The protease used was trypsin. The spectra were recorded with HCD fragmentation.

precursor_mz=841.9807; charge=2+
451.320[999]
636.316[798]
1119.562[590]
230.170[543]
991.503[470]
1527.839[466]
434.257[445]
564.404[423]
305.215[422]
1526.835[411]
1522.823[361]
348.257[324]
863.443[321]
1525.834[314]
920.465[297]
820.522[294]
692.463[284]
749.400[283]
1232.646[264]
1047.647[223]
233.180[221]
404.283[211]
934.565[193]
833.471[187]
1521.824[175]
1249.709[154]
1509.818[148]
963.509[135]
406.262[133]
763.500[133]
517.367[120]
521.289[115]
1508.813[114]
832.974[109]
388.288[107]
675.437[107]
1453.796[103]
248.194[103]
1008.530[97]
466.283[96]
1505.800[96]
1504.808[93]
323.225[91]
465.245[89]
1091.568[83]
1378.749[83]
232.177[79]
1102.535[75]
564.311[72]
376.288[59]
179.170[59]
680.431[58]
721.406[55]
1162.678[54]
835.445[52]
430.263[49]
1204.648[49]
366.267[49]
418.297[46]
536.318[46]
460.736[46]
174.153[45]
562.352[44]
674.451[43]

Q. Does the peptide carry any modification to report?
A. Yes. On the peptide: a TMTpro tag on the N-terminus and a TMTpro tag on K10.

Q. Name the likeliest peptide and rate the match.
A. (+304.21)-ESDLNGAQIK(+304.21) (near certain, 99%)

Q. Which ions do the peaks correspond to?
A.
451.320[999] y1
636.316[798] b3
1119.562[590] b8
230.170[543] ?
991.503[470] b7
1527.839[466] ?
434.257[445] b1
564.404[423] y2
305.215[422] intact tag
1526.835[411] ?
1522.823[361] ?
348.257[324] ?
863.443[321] b5
1525.834[314] ?
920.465[297] b6
820.522[294] y5
692.463[284] y3
749.400[283] b4
1232.646[264] b9
1047.647[223] y7
233.180[221] ?
404.283[211] ?
934.565[193] y6
833.471[187] precursor-NH3++
1521.824[175] ?
1249.709[154] y9
1509.818[148] ?
963.509[135] a7
406.262[133] a1
763.500[133] y4
517.367[120] ?
521.289[115] b2
1508.813[114] ?
832.974[109] precursor-H2O++
388.288[107] ?
675.437[107] y3-NH3
1453.796[103] ?
248.194[103] ?
1008.530[97] ?
466.283[96] ?
1505.800[96] ?
1504.808[93] ?
323.225[91] ?
465.245[89] ?
1091.568[83] a8
1378.749[83] ?
232.177[79] ?
1102.535[75] b8-NH3
564.311[72] ?
376.288[59] ?
179.170[59] ?
680.431[58] ?
721.406[55] a4
1162.678[54] y8
835.445[52] a5
430.263[49] ?
1204.648[49] a9
366.267[49] ?
418.297[46] ?
536.318[46] ?
460.736[46] ?
174.153[45] ?
562.352[44] ?
674.451[43] y3-H2O

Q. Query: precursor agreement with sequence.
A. By calculation the m/z is 841.9821, which means an error of -1.6 ppm.

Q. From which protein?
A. Lamin-B1 (LMNB1, P20700, Homo sapiens), residues 125 to 134.